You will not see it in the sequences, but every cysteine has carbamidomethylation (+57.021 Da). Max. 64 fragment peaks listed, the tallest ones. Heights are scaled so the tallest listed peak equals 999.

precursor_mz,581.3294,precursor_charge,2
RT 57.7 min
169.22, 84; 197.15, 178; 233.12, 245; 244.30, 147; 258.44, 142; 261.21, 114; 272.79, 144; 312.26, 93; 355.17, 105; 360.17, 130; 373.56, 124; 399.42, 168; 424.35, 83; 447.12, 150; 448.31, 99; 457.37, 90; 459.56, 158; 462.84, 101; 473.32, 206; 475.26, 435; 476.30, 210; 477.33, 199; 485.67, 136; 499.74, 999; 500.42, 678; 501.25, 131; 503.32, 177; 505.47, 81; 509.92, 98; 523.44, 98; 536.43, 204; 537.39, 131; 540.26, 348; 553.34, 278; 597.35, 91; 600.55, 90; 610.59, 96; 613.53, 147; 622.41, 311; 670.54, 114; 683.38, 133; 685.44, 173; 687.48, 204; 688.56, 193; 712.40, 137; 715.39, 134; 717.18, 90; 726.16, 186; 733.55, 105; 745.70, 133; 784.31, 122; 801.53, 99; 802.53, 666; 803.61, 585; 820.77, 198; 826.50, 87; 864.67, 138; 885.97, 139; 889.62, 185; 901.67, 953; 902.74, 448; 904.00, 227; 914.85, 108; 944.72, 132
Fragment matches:
600.55  y5
687.48  y6 +S
802.53  y7 +N[+0.9840]
901.67  y8 +V
499.74  y9²⁺ +P
261.21  b2 +YP
360.17  b3 +V
475.26  b4 +N[+0.9840]
233.12  a2
902.74  y8+i
Best match: YPVN[+0.9840]SINILK
Estimated probability: 95%
Modifications: deamidation on N4
Bonds covered: 5 of 9
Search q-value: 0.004
Residues the ladder does not order: I6-K10

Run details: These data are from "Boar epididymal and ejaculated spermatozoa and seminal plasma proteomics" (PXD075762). The sample derives from Sus scrofa domesticus. Conditions of this sample: strain: Pietrain; material: epididymal spermatozoa; health: mature fertile; fraction: gel band 16; extract: SDS extraction, SDS-PAGE in-gel tryptic digest. Protein digestion was performed with trypsin. Precursors were fragmented using CID; instrument: LTQ Orbitrap Velos. Fragment tolerance: 0.5 m/z.